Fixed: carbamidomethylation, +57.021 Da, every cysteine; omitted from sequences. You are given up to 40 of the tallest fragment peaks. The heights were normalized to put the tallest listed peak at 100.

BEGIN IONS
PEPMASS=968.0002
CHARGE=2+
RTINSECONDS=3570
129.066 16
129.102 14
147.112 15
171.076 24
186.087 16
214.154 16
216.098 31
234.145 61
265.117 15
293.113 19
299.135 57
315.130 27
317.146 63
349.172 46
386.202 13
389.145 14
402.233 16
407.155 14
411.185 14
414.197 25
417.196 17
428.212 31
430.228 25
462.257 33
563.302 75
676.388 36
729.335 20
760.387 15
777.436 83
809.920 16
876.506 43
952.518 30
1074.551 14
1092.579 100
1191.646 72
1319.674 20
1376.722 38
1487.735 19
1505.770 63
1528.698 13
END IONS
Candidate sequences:
1) TSQIQ(+0.98)GQVSEVTLTLDSK [secure, 99%]
Precursor error: +0.7 ppm; Bond coverage: 13 of 17; Source protein: Protein-glutamine gamma-glutamyltransferase 4 (TGM4, P49221); Precursor neutral mass: 1933.986 Da
Interpreted peaks: y1-H2O (129.102), y1 (147.112), b2-H2O (171.076), internal GQ (186.087), internal SQ (216.098), y2 (234.145), b3-H2O (299.135), internal Q(+0.98)GQ (315.130), b3 (317.146), y3 (349.172), a4 (402.233), internal Q(+0.98)GQV (414.197), internal SEVT (417.196), internal QIQ(+0.98)G (428.212), b4 (430.228), y4 (462.257), y5 (563.302), y6 (676.388), y7 (777.436), y8 (876.506), y10 (1092.579), y11 (1191.646), y13 (1376.722), y14 (1505.770)

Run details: The sample derives from Homo sapiens. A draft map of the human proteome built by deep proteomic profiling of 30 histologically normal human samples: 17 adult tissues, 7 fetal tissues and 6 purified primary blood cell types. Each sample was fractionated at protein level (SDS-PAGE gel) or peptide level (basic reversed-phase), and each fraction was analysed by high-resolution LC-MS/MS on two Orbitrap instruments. The proteins had been digested by trypsin. Spectra were acquired by HCD fragmentation.